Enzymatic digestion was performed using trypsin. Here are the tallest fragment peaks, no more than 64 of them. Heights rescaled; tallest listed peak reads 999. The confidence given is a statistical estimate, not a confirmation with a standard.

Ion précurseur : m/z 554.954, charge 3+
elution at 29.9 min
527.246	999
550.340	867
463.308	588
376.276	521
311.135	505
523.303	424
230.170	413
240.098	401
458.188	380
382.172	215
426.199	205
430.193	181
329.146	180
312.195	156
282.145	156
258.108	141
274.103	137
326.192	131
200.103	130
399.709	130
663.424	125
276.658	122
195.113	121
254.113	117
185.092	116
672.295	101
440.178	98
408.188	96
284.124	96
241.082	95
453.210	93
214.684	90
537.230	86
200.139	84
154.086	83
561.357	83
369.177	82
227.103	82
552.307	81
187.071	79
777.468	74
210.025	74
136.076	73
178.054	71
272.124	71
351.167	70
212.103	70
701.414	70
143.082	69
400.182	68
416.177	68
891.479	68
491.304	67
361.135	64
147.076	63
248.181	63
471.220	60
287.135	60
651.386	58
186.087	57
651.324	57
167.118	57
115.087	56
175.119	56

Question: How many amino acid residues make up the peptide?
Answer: A total of 14 residues.

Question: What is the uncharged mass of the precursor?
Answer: By the relation M = (m/z − 1.00728) × 3, M is 1661.840 Da.

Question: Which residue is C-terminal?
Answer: Lysine (K).

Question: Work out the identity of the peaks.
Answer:
mz,ion
230.170,intact tag
240.098,b2-18
241.082,b2-17
258.108,b2
311.135,b3-18
329.146,b3
376.276,y1
382.172,b4-18
400.182,b4
416.177,internal-AQES
453.210,b5-18
463.308,y2
471.220,b5
550.340,y3
663.424,y4
777.468,y5

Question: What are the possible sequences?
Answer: EQAAAQESANLSSK(+229.16) (confidence 0.99)

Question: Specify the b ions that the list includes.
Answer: b2, b3, b4 and b5.